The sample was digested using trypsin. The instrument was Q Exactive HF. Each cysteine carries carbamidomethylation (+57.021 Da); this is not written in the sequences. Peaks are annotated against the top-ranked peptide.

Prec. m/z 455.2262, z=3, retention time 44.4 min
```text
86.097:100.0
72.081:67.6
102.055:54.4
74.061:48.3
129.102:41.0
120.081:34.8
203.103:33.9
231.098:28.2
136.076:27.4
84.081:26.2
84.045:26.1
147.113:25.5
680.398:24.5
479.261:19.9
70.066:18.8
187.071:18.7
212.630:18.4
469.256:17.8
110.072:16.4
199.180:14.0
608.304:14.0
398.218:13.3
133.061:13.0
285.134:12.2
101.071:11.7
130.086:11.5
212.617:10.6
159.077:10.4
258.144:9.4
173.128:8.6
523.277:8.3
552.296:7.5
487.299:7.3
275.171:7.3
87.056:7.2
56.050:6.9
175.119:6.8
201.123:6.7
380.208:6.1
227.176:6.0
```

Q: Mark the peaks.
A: 147.113 y1; 74.061 y1^2+; 275.171 y2; 479.261 y4; 608.304 y5; 285.134 b2; 398.218 b3; 469.256 b4; 129.102 y1-18; 130.086 y1-17; 258.144 y2-17; 380.208 b3-18; 552.296 b5-18; 159.077 internal TG; 187.071 internal GE; 84.045 immonium E-18; 84.081 immonium K-17; 86.097 immonium L/I; 101.071 immonium Q; 102.055 immonium E; 110.072 immonium H; 120.081 immonium F

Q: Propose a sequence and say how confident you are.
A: HFIATGEEGFQK
Confidence: 99%
Next best: none in contention

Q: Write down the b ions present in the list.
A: b2, b3 and b4.

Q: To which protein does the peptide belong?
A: alcohol dehydrogenase (NADP(+)) (CNAG_02903, J9VHW0), residues 225 to 236.

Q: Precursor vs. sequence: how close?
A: The m/z calculates to 455.2262, so the error is 0.0 ppm.